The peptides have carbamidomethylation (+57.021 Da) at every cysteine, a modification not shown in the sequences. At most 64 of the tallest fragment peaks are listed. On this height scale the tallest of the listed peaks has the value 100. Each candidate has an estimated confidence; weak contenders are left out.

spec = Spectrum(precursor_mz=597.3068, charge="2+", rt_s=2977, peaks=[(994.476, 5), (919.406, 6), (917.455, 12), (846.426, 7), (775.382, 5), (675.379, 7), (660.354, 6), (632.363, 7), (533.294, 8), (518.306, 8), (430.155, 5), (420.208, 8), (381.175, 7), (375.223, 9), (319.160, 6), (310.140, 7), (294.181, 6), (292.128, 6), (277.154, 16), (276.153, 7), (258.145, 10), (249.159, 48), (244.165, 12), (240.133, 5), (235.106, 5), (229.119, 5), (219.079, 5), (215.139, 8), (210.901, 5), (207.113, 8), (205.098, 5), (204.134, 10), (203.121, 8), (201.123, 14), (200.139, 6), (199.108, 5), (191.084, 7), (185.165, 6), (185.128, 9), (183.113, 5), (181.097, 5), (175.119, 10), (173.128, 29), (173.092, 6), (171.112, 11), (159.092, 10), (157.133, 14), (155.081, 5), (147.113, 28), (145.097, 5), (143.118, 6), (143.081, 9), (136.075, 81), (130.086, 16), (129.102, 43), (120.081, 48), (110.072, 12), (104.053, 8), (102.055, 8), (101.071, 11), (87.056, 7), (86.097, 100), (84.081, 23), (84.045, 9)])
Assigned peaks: 147.113 -> y1 +K; 276.153 -> y2 +E; 375.223 -> y3 +V; 660.354 -> y6 +GDI; 775.382 -> y7 +D; 846.426 -> y8 +A; 917.455 -> y9 +A; 277.154 -> b2 +LY; 129.102 -> y1-H2O; 130.086 -> y1-NH3; 258.145 -> y2-H2O; 249.159 -> a2; 143.081 -> internal AA; 201.123 -> internal DI-CO; 207.113 -> internal YA-CO; 229.119 -> internal DI; 235.106 -> internal YA; 84.045 -> immonium E-H2O; 84.081 -> immonium K-NH3; 86.097 -> immonium L/I; 102.055 -> immonium E; 136.075 -> immonium Y
Sequence: LYAADGDIVEK, 99%
Formula: C53H84N12O19
Monoisotopic mass: 1192.5976 Da
Intensity explained: 56%
Bond coverage: 7 of 10
Observed mass: 1192.599 Da
Order taken from the database: L1-Y2, G6-I8

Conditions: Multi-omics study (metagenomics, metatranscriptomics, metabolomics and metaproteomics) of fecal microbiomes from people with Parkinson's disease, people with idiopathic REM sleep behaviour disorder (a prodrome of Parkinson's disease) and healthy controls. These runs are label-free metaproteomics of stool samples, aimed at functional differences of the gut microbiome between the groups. The sample: organism: human gut metagenome; material: feces. Proteins were subjected to digestion with trypsin. Mass spectrometer: Q Exactive HF.